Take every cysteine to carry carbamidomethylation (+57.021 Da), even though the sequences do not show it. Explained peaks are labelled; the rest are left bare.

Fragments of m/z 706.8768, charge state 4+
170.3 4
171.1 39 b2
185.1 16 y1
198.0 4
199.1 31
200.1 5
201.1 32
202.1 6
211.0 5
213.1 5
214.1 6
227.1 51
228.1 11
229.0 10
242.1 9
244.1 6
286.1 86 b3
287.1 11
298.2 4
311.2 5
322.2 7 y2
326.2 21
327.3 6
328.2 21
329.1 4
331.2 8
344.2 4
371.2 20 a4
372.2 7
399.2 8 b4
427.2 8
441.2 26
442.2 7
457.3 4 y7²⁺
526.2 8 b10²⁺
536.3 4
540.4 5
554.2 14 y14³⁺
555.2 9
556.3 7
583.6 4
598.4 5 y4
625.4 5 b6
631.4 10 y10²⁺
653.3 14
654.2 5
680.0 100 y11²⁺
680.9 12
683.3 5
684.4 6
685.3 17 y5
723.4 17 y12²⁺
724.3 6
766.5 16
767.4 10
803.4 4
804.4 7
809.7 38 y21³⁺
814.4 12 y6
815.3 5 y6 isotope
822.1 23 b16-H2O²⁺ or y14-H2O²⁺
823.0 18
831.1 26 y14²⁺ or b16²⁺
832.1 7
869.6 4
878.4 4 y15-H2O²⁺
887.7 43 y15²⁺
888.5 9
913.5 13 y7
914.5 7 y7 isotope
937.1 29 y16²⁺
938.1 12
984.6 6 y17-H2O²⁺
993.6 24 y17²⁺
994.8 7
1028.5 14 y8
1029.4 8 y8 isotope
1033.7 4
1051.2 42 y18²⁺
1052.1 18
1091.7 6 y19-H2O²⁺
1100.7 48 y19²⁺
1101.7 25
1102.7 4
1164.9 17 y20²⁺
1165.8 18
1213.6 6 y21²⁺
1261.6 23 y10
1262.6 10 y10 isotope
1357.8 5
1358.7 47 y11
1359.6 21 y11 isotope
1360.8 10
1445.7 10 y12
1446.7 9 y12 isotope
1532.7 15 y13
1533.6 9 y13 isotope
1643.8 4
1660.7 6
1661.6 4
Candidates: {"GLDIPEVDLVIQSSPPK[Label:13C(6)15N(2)]DVESYIHR[Label:13C(6)15N(4)]": 0.99}
Modifications: a heavy SILAC label on K17 and a heavy SILAC label on R25; Molecular formula: C113[13C]12H200N26[15N]6O41; Precursor error: +0.3 ppm

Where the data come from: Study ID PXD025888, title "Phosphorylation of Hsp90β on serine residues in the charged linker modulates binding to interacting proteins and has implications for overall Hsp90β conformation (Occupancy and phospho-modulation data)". Source species: Homo sapiens. Spectra from Orbitrap Fusion. Fragment tolerance: 0.5 m/z.